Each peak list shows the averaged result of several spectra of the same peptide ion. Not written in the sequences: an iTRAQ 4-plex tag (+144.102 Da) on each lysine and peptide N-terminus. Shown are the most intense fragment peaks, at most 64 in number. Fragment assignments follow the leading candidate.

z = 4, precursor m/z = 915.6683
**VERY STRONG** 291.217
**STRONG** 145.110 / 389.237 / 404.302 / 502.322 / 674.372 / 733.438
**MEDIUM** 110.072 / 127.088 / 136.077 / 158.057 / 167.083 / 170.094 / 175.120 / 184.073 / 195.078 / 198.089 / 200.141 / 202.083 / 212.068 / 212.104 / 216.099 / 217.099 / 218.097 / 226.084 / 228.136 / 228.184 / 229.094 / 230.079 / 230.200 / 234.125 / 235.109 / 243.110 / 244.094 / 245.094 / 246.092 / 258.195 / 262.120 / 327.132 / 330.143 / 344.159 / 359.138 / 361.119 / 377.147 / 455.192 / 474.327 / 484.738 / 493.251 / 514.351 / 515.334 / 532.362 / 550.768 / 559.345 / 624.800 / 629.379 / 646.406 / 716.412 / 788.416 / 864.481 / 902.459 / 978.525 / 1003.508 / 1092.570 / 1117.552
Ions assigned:
| m/z | ion |
|---|---|
| 145.110 | cleaved tag |
| 184.073 | int. SN-H2O |
| 198.089 | int. NT-H2O |
| 202.083 | int. SN |
| 212.104 | int. NP |
| 216.099 | int. NT |
| 218.097 | int. NM-CO |
| 229.094 | int. NN |
| 230.079 | int. DN |
| 230.200 | a1 |
| 234.125 | int. FN-CO |
| 243.110 | int. QN |
| 244.094 | int. DQ |
| 246.092 | int. NM |
| 258.195 | b1 |
| 262.120 | int. FN |
| 291.217 | y1 |
| 327.132 | int. PND |
| 330.143 | int. NNT |
| 361.119 | int. MND |
| 377.147 | int. NDF |
| 389.237 | b2 |
| 404.302 | y2 |
| 455.192 | int. PNDQ |
| 474.327 | a3 |
| 502.322 | b3 |
| 514.351 | y3-H2O |
| 515.334 | y3-NH3 |
| 532.362 | y3 |
| 559.345 | b4 |
| 629.379 | y4-NH3 |
| 646.406 | y4 |
| 674.372 | b5 |
| 716.412 | y5-NH3 |
| 733.438 | y5 |
| 788.416 | b6 |
| 864.481 | y6 |
| 902.459 | b7 |
| 978.525 | y7 |
| 1003.508 | b8 |
| 1092.570 | y8 |
| 1117.552 | b9 |
Possible sequences:
* LMLGDNNTNMNDFNFNPNDQNNNMSNQLK, firm, 99%
Modifications: only the fixed ones
Calculated mass: 3658.6442 Da
Matched intensity: 81%
Bonds covered: 17 of 28
Order taken from the database: M10-N21

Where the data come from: Material from Plasmodium falciparum was analysed. Peptides were fragmented with HCD.